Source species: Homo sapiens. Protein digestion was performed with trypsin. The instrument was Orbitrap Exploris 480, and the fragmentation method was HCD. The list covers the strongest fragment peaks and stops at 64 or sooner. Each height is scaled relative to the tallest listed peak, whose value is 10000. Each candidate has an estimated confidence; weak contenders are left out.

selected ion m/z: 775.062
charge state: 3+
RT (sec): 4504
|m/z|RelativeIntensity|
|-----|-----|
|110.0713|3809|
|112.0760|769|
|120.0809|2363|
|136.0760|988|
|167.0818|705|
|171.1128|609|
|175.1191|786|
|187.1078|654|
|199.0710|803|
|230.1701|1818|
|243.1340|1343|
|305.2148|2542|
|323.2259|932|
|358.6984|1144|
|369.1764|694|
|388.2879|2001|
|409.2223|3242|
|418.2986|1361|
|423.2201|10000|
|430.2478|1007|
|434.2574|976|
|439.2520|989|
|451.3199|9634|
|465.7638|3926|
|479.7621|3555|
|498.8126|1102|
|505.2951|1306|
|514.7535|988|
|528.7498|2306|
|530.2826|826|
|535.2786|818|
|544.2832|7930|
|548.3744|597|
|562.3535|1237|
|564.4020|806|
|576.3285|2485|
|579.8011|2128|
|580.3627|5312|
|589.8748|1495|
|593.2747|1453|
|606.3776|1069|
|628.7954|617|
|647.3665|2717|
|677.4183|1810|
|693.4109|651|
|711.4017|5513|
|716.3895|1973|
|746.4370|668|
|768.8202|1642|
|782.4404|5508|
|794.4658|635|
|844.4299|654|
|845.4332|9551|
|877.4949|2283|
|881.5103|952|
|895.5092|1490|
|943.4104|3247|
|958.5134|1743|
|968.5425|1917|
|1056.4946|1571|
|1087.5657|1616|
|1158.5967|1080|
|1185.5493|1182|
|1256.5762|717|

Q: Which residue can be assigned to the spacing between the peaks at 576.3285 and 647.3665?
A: Gap 71.0380: alanine (A), residue mass 71.0371.

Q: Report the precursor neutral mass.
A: With 1.00728 as the proton mass, (m/z − 1.00728) × 3 = 2322.164 Da.

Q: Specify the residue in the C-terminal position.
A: K, that is, lysine.

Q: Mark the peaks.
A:
y1	451.3199
y2	580.3627
y3	711.4017
y4	782.4404
y5	881.5103
y6	968.5425
b1	434.2574
b2	505.2951
b3	576.3285
b4	647.3665
b6	943.4104
b7	1056.4946
b9	1256.5762
y2-H2O	562.3535
b5-H3PO4	716.3895
b6-H3PO4	845.4332
b7-H3PO4	958.5134
b8-H3PO4	1087.5657
b9-H3PO4	1158.5967
internal AV	171.1128
internal VS	187.1078
internal EI	243.1340
tag ion	305.2148

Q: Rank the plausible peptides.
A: [TMTpro]-EAAAS[Phospho]EIEAVSVAMEK[TMTpro] (99%)

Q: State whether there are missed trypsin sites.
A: No.